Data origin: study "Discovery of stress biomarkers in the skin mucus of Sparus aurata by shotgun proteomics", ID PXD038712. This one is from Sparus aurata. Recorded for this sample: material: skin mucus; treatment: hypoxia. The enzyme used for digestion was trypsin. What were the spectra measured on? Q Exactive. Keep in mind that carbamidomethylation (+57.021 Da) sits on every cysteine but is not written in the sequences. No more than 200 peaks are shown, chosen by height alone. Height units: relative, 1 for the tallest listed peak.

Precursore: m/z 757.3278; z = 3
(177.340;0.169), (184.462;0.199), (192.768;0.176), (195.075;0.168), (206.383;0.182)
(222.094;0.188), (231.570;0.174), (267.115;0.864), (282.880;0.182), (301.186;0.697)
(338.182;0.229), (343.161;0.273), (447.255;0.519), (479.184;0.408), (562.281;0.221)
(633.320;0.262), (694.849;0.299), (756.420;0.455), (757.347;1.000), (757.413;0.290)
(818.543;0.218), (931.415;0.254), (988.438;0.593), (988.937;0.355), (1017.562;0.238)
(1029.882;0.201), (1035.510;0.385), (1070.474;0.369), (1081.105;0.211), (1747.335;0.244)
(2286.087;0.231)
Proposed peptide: MYNDDQDSFVRHEAN(deam)GSGVK
Probability correct: 90%
Other possibilities: none close
Calculated monoisotopic mass: 2268.9706 Da
Precursor error: -4.0 ppm
Intensity explained: 33%
Bonds covered: 6 of 19
Order not fixed by the main ion series: M1-Y2, D4-D7, S8-E13, G16-K20
Fragment annotation: 447.255 [y5] | 562.281 [y6] | 633.320 [y7] | 694.849 [y13++] | 931.415 [y17++] | 988.438 [y18++] | 267.115 [a2] | 988.937 [y18++ iso1]